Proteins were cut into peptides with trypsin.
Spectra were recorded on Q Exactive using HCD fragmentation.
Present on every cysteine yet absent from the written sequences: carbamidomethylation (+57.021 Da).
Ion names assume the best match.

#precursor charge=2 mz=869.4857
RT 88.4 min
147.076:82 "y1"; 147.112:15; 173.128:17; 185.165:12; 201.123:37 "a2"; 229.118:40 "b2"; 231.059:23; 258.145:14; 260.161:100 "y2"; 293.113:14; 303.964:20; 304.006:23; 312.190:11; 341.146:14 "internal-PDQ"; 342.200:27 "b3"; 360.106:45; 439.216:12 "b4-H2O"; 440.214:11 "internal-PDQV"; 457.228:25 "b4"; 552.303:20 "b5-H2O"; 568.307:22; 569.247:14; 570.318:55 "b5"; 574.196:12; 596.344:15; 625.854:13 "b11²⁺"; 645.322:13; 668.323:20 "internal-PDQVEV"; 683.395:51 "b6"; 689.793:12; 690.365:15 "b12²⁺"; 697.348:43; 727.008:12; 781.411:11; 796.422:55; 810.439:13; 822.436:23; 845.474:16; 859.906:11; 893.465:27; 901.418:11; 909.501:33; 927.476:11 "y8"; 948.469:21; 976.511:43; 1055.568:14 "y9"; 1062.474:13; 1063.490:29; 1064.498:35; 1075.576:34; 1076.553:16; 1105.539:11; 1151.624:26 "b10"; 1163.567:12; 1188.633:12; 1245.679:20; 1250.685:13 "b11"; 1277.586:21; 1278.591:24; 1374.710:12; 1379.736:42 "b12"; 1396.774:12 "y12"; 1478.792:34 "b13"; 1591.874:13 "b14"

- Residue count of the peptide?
  Length: 15 residues.

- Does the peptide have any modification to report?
  The answer is no.

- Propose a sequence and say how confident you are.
  EVIDLIKPDQVEVIQ (high)

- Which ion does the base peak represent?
  m/z 260.161: y2, the last 2 residues (IQ), charge 1+.

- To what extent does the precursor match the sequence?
  Compared with the calculated m/z (869.4853), the error amounts to +0.5 ppm.

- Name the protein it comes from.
  Kinectin 1 (KTN1, A0AAA9SFW6), residues 250 to 264.

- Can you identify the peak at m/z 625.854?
  At m/z 625.854: b11²⁺, corresponding to the first 11 residues (EVIDLIKPDQV), charge 2+.